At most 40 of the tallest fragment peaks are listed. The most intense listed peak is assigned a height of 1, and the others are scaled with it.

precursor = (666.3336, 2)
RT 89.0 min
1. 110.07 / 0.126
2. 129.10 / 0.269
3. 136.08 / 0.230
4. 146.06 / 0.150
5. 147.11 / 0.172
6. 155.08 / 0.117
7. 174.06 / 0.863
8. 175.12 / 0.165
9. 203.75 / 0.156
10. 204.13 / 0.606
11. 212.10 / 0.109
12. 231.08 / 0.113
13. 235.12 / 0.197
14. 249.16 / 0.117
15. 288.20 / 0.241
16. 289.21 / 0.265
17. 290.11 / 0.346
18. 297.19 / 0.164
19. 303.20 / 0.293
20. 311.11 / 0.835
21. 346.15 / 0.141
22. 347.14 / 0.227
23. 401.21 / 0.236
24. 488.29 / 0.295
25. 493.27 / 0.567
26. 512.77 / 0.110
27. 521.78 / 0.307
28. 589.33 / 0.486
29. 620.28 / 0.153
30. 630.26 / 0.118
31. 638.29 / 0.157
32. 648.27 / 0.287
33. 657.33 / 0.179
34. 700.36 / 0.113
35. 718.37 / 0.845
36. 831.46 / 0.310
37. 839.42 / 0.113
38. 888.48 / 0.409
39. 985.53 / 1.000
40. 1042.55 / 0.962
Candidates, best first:
- AW(+31.99)GPGLETGQVGK (confidence 90%)
PTMs: dioxidation on W2; Molecular formula: C58H90N16O20; Theoretical neutral mass: 1330.6517 Da; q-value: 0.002; Source protein: Filamin-C (FLNC, Q14315)
Assigned peaks:
y10 985.53
y11 1042.55
y7 718.37
y2 204.13
y10++ 493.27
y6 589.33
y9 888.48
b2 290.11
y8 831.46
y11++ 521.78
y5 488.29
y3 303.20
y1-H2O 129.10
b3 347.14
p-H2O++ 657.33
y1 147.11
internal-GP 155.08
y7-H2O 700.36
y11-H2O++ 512.77
internal-GPG 212.10

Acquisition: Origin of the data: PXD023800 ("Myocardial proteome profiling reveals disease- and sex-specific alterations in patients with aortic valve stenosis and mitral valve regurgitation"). Organism: Homo sapiens. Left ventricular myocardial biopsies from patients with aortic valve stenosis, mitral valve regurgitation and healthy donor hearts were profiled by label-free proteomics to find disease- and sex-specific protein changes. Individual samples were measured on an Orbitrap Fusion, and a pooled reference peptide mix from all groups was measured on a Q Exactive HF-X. Sample details: run type: pooled QC; method: Q Exactive HF-X, label-free data-dependent acquisition, unfractionated. The digest was prepared with trypsin. MS/MS fragmentation: HCD.